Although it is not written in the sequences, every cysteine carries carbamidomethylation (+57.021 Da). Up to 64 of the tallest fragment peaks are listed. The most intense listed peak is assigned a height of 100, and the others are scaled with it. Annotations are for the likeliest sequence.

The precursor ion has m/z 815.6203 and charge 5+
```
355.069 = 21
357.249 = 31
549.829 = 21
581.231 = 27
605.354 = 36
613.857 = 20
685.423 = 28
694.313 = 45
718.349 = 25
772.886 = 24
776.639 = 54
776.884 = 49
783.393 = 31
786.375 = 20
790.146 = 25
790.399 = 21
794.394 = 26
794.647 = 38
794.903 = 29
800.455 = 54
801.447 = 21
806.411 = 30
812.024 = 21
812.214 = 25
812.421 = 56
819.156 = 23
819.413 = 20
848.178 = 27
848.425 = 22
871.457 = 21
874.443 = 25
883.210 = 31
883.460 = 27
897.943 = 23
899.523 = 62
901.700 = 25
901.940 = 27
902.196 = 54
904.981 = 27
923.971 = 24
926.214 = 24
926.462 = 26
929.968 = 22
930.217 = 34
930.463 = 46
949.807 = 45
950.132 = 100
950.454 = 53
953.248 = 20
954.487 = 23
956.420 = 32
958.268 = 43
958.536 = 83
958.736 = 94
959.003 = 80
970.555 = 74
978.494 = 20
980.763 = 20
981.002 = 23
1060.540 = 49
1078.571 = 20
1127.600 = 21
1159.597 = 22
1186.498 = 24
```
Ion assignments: 357.249 -> y3, 549.829 -> y10 2+, 581.231 -> b5, 605.354 -> y11-NH3 2+, 613.857 -> y11 2+, 685.423 -> y6, 694.313 -> b6, 786.375 -> b13 2+, 800.455 -> y7, 812.024 -> prec-NH3 5+, 899.523 -> y8, 949.807 -> b23 3+, 956.420 -> b8, 970.555 -> y9, 1186.498 -> b10
Interpretation: HQEGEIFDTEKEKYEITEQRKIDQKAVDSQILPK picked at isotope +1
Assignment confidence: more likely than not
Close rivals: HQEGEIFDTEKEKYEITEQ(+0.98)RKIDQKAVDSQILPK [less likely]
The 1 Da shift has two readings: isotope or deamidation.
Protein match: Large ribosomal subunit protein eL6 (RPL6, Q02878); Location: 227-260; Species: Homo sapiens; Measured neutral mass: 4073.065 Da (M+1 peak)

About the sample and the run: Source species: Homo sapiens. Protein digestion was performed with trypsin. Ions fragmented via HCD.